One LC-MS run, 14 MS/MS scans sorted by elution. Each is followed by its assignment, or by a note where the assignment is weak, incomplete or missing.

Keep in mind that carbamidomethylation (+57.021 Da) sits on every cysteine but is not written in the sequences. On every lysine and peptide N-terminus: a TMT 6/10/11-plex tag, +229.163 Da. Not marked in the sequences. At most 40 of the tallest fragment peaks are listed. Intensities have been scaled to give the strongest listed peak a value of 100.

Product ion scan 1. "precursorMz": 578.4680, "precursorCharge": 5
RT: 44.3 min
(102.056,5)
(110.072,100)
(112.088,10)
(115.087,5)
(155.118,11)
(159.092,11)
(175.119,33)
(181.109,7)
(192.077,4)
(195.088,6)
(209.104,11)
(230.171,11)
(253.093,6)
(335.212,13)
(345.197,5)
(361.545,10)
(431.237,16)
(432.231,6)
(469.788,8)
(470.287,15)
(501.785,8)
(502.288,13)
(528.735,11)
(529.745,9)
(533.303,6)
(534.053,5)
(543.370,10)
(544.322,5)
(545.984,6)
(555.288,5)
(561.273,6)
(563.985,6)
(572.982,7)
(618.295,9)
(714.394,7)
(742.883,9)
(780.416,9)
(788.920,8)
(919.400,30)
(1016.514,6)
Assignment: DSEGWDHAHGGGTGDTSRS[Phospho]PAGLRR
ID confidence: leaning
Alternative assignments: DSEGWDHAHGGGTGDTS[Phospho]RSPAGLRR (doubtful); DSEGWDHAHGGGTGDT[Phospho]SRSPAGLRR (doubtful); DSEGWDHAHGGGT[Phospho]GDTSRSPAGLRR (doubtful)
Same sequence; the site is what is uncertain.
Source protein: Rabphilin-3A (Rph3a, P47708)
Precursor neutral mass: 2887.304 Da
Assigned peaks (first sequence): 175.12 (y1 +R), 335.21 (y6^2+), 345.20 (b1 +D), 432.23 (b2 +S), 561.27 (b3 +E), 618.30 (b4 +G), 919.40 (b6 +WD), 528.74 (b7^2+ +H), 181.11 (HA-CO internal), 195.09 (HG internal), 209.10 (HA internal), 253.09 (DH internal), 102.06 (imm. E), 110.07 (imm. H), 112.09 (imm. R-NH3), 159.09 (imm. W), 230.17 (cleaved tag)

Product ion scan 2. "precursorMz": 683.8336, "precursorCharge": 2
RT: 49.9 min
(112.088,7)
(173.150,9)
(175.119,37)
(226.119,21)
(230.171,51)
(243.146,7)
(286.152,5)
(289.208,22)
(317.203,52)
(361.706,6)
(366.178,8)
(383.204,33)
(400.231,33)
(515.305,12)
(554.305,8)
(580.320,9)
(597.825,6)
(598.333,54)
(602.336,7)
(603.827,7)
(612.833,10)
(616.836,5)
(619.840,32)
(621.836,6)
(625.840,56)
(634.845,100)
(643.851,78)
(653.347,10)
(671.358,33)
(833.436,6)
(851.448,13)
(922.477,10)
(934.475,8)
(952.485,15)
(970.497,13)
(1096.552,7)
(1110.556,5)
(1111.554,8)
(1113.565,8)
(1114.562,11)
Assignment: SPTSS[Phospho]PTPQR
ID confidence: confident
Monoisotopic mass: 1365.6492 Da
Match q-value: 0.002
Source protein: Dynamin-1 (Dnm1, P39053)
Precursor neutral mass: 1365.653 Da
Assigned peaks: 175.12 (y1 +R), 400.23 (y3 +PQ), 598.33 (y5 +PT), 317.20 (b1 +S), 515.31 (b3 +PT), 602.34 (b4 +S), 286.15 (y2-NH3), 383.20 (y3-NH3), 580.32 (y5-H2O), 952.49 (y9-H3PO4), 671.36 (b5-H3PO4), 289.21 (a1), 634.85 (precursor-H3PO4^2+), 226.12 (PQ internal), 112.09 (imm. R-NH3), 230.17 (cleaved tag)

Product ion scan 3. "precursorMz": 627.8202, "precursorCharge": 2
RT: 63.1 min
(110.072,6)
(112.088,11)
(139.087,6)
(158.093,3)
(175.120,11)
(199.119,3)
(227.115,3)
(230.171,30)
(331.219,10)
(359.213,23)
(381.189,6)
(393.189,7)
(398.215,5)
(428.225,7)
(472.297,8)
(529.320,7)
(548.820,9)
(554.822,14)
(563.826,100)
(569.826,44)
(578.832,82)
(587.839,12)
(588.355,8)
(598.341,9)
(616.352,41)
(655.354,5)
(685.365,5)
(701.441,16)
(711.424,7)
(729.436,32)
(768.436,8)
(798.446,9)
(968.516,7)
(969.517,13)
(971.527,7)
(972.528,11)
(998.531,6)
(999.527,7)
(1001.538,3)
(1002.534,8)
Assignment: ELGSLPS[Phospho]SR
ID confidence: tentative
Alternative assignments: ELGSLPSS[Phospho]R (tentative)
Same sequence; the site is what is uncertain.
Source protein: Cullin-9 (Cul9, Q80TT8)
Precursor neutral mass: 1253.626 Da
Assigned peaks (first sequence): 175.12 (y1 +R), 359.21 (b1 +E), 472.30 (b2 +L), 529.32 (b3 +G), 616.35 (b4 +S), 729.44 (b5 +L), 158.09 (y1-NH3), 428.23 (y4-H3PO4), 685.37 (y7-H3PO4), 798.45 (y8-H3PO4), 598.34 (b4-H2O), 711.42 (b5-H2O), 331.22 (a1), 588.36 (a4), 701.44 (a5), 578.83 (precursor-H3PO4^2+), 112.09 (imm. R-NH3), 230.17 (cleaved tag)

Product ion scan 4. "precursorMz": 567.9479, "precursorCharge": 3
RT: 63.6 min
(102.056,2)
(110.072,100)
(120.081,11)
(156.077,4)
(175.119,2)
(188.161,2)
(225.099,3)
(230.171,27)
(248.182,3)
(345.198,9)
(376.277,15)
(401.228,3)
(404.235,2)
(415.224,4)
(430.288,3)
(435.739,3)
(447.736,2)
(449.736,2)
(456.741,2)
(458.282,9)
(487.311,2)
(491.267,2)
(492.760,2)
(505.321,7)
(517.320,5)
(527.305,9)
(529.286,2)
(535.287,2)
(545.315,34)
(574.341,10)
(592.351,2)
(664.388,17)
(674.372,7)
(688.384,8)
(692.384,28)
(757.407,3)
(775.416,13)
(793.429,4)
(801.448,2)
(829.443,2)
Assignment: DLSFHS[Phospho]NSEK
ID confidence: leaning
Alternative assignments: DLSFHSNS[Phospho]EK (doubtful)
Same sequence; the site is what is uncertain.
Source protein: Immunoglobulin-like domain-containing receptor 2 (Ildr2, B5TVM2)
Precursor neutral mass: 1700.822 Da
Assigned peaks (first sequence): 376.28 (y1 +K), 505.32 (y2 +E), 592.35 (y3 +S), 345.20 (b1 +D), 458.28 (b2 +L), 545.32 (b3 +S), 692.38 (b4 +F), 829.44 (b5 +H), 415.22 (b5^2+), 487.31 (y2-H2O), 574.34 (y3-H2O), 688.38 (y4-H2O), 775.42 (y5-H3PO4), 456.74 (y6-H3PO4^2+), 527.31 (b3-H2O), 674.37 (b4-H2O), 449.74 (b6-H3PO4^2+), 430.29 (a2), 517.32 (a3), 664.39 (a4), 801.45 (a5), 535.29 (precursor-H3PO4^3+), 102.06 (imm. E), 110.07 (imm. H), 120.08 (imm. F), 230.17 (cleaved tag)

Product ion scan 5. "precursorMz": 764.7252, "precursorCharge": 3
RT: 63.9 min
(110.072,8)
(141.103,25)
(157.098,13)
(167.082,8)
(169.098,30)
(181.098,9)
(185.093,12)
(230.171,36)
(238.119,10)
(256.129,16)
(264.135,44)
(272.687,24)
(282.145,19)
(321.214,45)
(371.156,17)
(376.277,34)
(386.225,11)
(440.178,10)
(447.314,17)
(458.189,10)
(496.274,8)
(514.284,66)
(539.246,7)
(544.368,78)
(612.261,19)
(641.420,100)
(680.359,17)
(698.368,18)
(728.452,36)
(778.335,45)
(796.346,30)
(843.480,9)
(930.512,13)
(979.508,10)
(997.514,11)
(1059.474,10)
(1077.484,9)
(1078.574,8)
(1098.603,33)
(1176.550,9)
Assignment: SS[Phospho]QPSPTTVPASDSPPAK
ID confidence: leaning
Alternative assignments: S[Phospho]SQPSPTTVPASDSPPAK (doubtful)
Same sequence; the site is what is uncertain.
Source protein: MAP7 domain-containing protein 1 (Map7d1, A2AJI0)
Precursor neutral mass: 2291.154 Da
Assigned peaks (first sequence): 376.28 (y1 +K), 447.31 (y2 +A), 544.37 (y3 +P), 272.69 (y3^2+), 641.42 (y4 +P), 321.21 (y4^2+), 728.45 (y5 +S), 843.48 (y6 +D), 930.51 (y7 +S), 1098.60 (y9 +PA), 612.26 (b3 +SS[Phospho]Q), 796.35 (b5 +PS), 386.23 (b2-H3PO4), 514.28 (b3-H3PO4), 698.37 (b5-H3PO4), 778.34 (b5-H2O), 997.51 (b8-H3PO4), 1077.48 (b8-H2O), 1176.55 (b9-H2O), 141.10 (PA-CO internal), 157.10 (PS-CO internal), 167.08 (PS-H2O internal), 169.10 (PA internal), 185.09 (PS internal), 238.12 (PAS-H2O internal), 256.13 (PAS internal), 264.14 (PSP-H2O internal), 282.15 (PSP internal), 371.16 (PASD internal), 458.19 (PASDS internal), 230.17 (cleaved tag)

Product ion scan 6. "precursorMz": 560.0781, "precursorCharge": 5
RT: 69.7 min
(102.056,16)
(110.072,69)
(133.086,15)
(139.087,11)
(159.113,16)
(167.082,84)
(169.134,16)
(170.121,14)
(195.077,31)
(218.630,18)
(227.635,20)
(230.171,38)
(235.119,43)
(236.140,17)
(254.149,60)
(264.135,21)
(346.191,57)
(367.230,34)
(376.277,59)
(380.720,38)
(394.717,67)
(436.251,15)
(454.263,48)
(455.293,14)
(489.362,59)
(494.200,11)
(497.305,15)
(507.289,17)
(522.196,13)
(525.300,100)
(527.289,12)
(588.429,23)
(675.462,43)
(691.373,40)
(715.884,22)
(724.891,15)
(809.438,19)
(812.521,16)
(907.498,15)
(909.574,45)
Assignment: HSAPS[Phospho]PPVS[Phospho]VGSEEHPHSVLK
ID confidence: leaning
Alternative assignments: HSAPS[Phospho]PPVSVGS[Phospho]EEHPHSVLK (doubtful)
Same sequence; the site is what is uncertain.
Source protein: Purine-rich element-binding protein gamma (Purg, Q8R4E6)
Precursor neutral mass: 2795.354 Da
Assigned peaks (first sequence): 376.28 (y1 +K), 489.36 (y2 +L), 588.43 (y3 +V), 675.46 (y4 +S), 812.52 (y5 +H), 909.57 (y6 +P), 455.29 (y6^2+), 724.89 (y11^2+), 367.23 (b1 +H), 454.26 (b2 +S), 227.64 (b2^2+), 525.30 (b3 +A), 715.88 (y11-H2O^2+), 436.25 (b2-H2O), 218.63 (b2-H2O^2+), 507.29 (b3-H2O), 254.15 (b3-H2O^2+), 691.37 (b5-H3PO4), 346.19 (b5-H3PO4^2+), 394.72 (b6-H3PO4^2+), 497.31 (a3), 235.12 (HP internal), 102.06 (imm. E), 110.07 (imm. H), 230.17 (cleaved tag)

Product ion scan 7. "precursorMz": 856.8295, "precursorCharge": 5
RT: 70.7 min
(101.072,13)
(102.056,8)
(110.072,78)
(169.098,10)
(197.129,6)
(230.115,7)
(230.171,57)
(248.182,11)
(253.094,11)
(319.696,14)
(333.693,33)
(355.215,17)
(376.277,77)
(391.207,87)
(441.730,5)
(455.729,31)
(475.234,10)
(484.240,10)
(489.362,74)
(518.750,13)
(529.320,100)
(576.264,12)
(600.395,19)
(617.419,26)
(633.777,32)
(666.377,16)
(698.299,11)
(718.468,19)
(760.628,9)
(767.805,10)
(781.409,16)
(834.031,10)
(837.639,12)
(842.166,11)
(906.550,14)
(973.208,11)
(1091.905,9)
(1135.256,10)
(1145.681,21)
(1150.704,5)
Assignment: LANHDEGSDDEEEET[Phospho]PKKQNTPAASTTQLK
ID confidence: doubtful
Alternative assignments: LANHDEGS[Phospho]DDEEEETPKKQNTPAASTTQLK (doubtful); LANHDEGSDDEEEETPKKQNT[Phospho]PAASTTQLK (doubtful)
Same sequence; the site is what is uncertain.
Precursor neutral mass: 4279.111 Da
Assigned peaks (first sequence): 376.28 (y1 +K), 489.36 (y2 +L), 617.42 (y3 +Q), 718.47 (y4 +T), 906.55 (y6 +ST), 1145.68 (y9 +PAA), 1150.70 (y15^2+), 600.40 (y3-NH3), 475.23 (b7-NH3^2+), 518.75 (b8-NH3^2+), 576.26 (b9-NH3^2+), 633.78 (b10-NH3^2+), 698.30 (b11-NH3^2+), 169.10 (PA internal), 230.12 (TQ internal), 253.09 (HD internal), 101.07 (imm. Q), 102.06 (imm. E), 110.07 (imm. H), 230.17 (cleaved tag)

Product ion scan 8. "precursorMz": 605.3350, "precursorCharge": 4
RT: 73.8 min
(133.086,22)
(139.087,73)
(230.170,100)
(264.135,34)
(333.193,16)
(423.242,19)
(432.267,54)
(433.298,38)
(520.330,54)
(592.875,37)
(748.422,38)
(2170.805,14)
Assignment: TTPPTQKPPS[Phospho]PPMSGK
ID confidence: leaning
Alternative assignments: TTPPT[Phospho]QKPPSPPMSGK (doubtful)
Same sequence; the site is what is uncertain.
Source protein: Abl interactor 2 (Abi2, P62484)
Precursor neutral mass: 2417.311 Da
Assigned peaks (first sequence): 433.30 (y2 +GK), 520.33 (y3 +S), 748.42 (y5 +PM), 423.24 (y6^2+ +P), 432.27 (b2 +TT), 230.17 (cleaved tag)

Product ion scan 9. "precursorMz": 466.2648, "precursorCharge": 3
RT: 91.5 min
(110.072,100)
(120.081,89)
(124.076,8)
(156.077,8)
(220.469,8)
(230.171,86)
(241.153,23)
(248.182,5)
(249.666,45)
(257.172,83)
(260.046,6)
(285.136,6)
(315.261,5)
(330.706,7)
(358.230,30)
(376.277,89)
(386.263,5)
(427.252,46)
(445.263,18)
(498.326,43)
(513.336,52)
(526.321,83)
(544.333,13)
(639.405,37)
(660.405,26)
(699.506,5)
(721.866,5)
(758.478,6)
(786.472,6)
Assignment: QS[Phospho]VIFHK
ID confidence: confident
Monoisotopic mass: 1395.7681 Da
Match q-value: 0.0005
Source protein: Muscarinic acetylcholine receptor M3 (Chrm3, Q9ERZ3)
Precursor neutral mass: 1395.773 Da
Assigned peaks: 376.28 (y1 +K), 513.34 (y2 +H), 257.17 (y2^2+), 660.41 (y3 +F), 330.71 (y3^2+), 358.23 (b1 +Q), 427.25 (b2-H3PO4), 526.32 (b3-H3PO4), 639.41 (b4-H3PO4), 786.47 (b5-H3PO4), 285.14 (FH internal), 110.07 (imm. H), 120.08 (imm. F), 230.17 (cleaved tag)

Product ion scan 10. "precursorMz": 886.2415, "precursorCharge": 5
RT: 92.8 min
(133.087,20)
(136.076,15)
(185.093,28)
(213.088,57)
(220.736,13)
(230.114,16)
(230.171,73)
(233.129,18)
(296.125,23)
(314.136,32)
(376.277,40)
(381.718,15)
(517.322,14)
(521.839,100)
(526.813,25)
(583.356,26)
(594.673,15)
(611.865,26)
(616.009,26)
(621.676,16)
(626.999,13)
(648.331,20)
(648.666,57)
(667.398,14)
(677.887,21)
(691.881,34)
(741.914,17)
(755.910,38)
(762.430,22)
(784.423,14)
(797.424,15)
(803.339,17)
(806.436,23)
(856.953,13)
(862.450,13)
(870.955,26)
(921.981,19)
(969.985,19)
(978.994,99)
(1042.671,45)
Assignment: TYKGGSLGCQTETDPDTQSPPY[Phospho]M[Oxidation]GATSPPKDK
ID confidence: doubtful
Alternative assignments: TYKGGSLGCQTETDPDTQSPPYM[Oxidation]GATS[Phospho]PPKDK (doubtful); TYKGGSLGCQTETDPDTQS[Phospho]PPYM[Oxidation]GATSPPKDK (doubtful)
Same sequence; the site is what is uncertain.
Precursor neutral mass: 4426.171 Da
Assigned peaks (first sequence): 376.28 (y1 +K), 1042.67 (y5), 521.84 (y5^2+), 648.33 (y13^3+), 526.81 (b6^2+), 583.36 (b7^2+ +L), 611.87 (b8^2+ +G), 691.88 (b9^2+ +C), 755.91 (b10^2+ +Q), 806.44 (b11^2+ +T), 870.96 (b12^2+ +E), 978.99 (b14^2+ +TD), 797.42 (b11-H2O^2+), 862.45 (b12-NH3^2+), 969.99 (b14-H2O^2+), 185.09 (SP internal), 213.09 (DP internal), 230.11 (QT internal), 296.13 (TDP-H2O internal), 314.14 (TDP internal), 667.40 (PPKD internal), 136.08 (imm. Y), 230.17 (cleaved tag)

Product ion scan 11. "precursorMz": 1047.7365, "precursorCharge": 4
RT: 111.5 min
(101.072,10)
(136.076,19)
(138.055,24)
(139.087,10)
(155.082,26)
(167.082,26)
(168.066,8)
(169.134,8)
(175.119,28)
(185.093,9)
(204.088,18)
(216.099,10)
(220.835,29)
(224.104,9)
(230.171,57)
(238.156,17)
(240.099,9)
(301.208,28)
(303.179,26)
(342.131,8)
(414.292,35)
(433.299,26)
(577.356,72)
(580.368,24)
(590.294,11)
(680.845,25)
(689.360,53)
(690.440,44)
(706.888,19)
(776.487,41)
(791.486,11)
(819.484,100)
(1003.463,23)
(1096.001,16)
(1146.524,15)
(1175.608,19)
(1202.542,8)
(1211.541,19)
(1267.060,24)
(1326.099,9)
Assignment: ALYLEPSDGVS[Phospho]PTQETGEAQSQDDERSALDVASEQR
ID confidence: leaning
Alternative assignments: ALYLEPSDGVSPT[Phospho]QETGEAQSQDDERSALDVASEQR (doubtful)
Same sequence; the site is what is uncertain.
Source protein: Myotubularin-related protein 5 (Sbf1, Q6ZPE2)
Precursor neutral mass: 4186.917 Da
Assigned peaks (first sequence): 175.12 (y1 +R), 303.18 (y2 +Q), 590.29 (y5 +ASE), 689.36 (y6 +V), 680.85 (y12^2+), 1096.00 (y20^2+), 1146.52 (y21^2+ +T), 301.21 (b1 +A), 414.29 (b2 +L), 577.36 (b3 +Y), 690.44 (b4 +L), 819.48 (b5 +E), 1175.61 (b9), 1202.54 (y22-NH3^2+), 791.49 (a5), 167.08 (PS-H2O internal), 185.09 (PS internal), 216.10 (QS internal), 101.07 (imm. Q), 136.08 (imm. Y), 230.17 (cleaved tag)

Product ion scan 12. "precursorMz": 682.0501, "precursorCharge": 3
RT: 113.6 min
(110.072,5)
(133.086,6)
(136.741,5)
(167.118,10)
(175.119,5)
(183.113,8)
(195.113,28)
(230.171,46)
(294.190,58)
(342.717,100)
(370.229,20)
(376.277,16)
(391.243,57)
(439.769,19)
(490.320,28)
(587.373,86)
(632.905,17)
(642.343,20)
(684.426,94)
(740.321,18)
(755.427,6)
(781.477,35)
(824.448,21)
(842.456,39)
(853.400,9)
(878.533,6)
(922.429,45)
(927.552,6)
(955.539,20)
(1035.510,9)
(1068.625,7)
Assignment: AS[Phospho]GTGGLSLLPPPPGGK
ID confidence: leaning
Alternative assignments: ASGT[Phospho]GGLSLLPPPPGGK (doubtful)
Same sequence; the site is what is uncertain.
Source protein: Adaptin ear-binding coat-associated protein 1 (Necap1, Q9CR95)
Precursor neutral mass: 2043.128 Da
Assigned peaks (first sequence): 376.28 (y1 +K), 490.32 (y3 +GG), 587.37 (y4 +P), 294.19 (y4^2+), 684.43 (y5 +P), 342.72 (y5^2+), 781.48 (y6 +P), 391.24 (y6^2+), 878.53 (y7 +P), 439.77 (y7^2+), 740.32 (b6), 853.40 (b7 +L), 370.23 (b2-H3PO4), 642.34 (b6-H3PO4), 755.43 (b7-H3PO4), 842.46 (b8-H3PO4), 922.43 (b8-H2O), 955.54 (b9-H3PO4), 1035.51 (b9-H2O), 1068.63 (b10-H3PO4), 167.12 (PP-CO internal), 195.11 (PP internal), 230.17 (cleaved tag)

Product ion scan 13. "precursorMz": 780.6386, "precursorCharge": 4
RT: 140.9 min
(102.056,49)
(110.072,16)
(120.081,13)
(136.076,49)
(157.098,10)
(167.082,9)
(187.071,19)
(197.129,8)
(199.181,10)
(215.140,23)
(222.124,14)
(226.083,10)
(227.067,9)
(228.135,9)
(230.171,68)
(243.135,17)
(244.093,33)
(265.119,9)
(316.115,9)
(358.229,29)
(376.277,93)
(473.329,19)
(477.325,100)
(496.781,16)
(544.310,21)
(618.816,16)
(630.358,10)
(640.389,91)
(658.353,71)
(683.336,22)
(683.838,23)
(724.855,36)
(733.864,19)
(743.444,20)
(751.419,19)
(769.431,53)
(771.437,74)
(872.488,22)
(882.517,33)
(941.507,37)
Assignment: QWNLTS[Phospho]PSEETLNEGEILEYTK
ID confidence: fairly confident
Monoisotopic mass: 3118.5153 Da
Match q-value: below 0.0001
Source protein: Calmodulin-regulated spectrin-associated protein 2 (Camsap2, Q8C1B1)
Precursor neutral mass: 3118.525 Da
Assigned peaks: 376.28 (y1 +K), 477.33 (y2 +T), 640.39 (y3 +Y), 769.43 (y4 +E), 882.52 (y5 +L), 358.23 (b1 +Q), 544.31 (b2 +W), 658.35 (b3 +N), 771.44 (b4 +L), 872.49 (b5 +T), 751.42 (y4-H2O), 941.51 (b6-H3PO4), 630.36 (a3), 743.44 (a4), 187.07 (EG internal), 197.13 (LT-H2O internal), 215.14 (LT internal), 226.08 (NE-H2O internal), 228.14 (NL internal), 243.14 (EI internal), 244.09 (NE internal), 265.12 (YT internal), 316.12 (EGE internal), 102.06 (imm. E), 136.08 (imm. Y), 230.17 (cleaved tag)

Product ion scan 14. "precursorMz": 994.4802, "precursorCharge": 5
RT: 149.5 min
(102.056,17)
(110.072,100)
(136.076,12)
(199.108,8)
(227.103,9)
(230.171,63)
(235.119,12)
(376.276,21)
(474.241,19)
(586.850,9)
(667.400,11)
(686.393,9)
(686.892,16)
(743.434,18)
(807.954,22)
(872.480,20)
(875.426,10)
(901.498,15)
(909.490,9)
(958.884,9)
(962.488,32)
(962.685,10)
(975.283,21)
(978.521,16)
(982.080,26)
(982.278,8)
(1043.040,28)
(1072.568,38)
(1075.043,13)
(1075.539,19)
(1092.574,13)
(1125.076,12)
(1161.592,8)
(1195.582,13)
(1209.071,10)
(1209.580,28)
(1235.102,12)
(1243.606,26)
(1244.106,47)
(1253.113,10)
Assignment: EDVIEKAELEEM[Oxidation]EEVHPS[Phospho]DEEEEETKAESFYQK
ID confidence: leaning
Alternative assignments: EDVIEKAELEEM[Oxidation]EEVHPSDEEEEET[Phospho]KAESFYQK (doubtful)
Same sequence; the site is what is uncertain.
Source protein: Microtubule-associated protein 1A (Map1a, Q9QYR6)
Precursor neutral mass: 4967.365 Da
Assigned peaks (first sequence): 376.28 (y1 +K), 667.40 (y3 +YQ), 901.50 (y5 +SF), 909.49 (y11^2+), 474.24 (b2 +ED), 686.39 (b4 +VI), 586.85 (b6^2+ +EK), 686.89 (b8^2+ +AE), 743.43 (b9^2+ +L), 807.95 (b10^2+ +E), 872.48 (b11^2+ +E), 1075.04 (b14^2+ +M[Oxidation]EE), 1243.61 (y17-H3PO4^2+), 235.12 (HP internal), 102.06 (imm. E), 110.07 (imm. H), 136.08 (imm. Y), 230.17 (cleaved tag), 1075.54 (b14^2+ isotope), 1244.11 (y17-H3PO4^2+ isotope)

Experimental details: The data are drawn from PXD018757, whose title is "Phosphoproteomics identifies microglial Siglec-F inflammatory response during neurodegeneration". Sample organism: Mus musculus. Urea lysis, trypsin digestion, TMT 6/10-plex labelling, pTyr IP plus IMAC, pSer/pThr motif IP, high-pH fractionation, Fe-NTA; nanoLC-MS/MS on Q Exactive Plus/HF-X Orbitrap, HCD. The sample: method: TMT labelled, phosphopeptide enrichment, LC-MS/MS. For digestion, trypsin was used. Fragmented by HCD.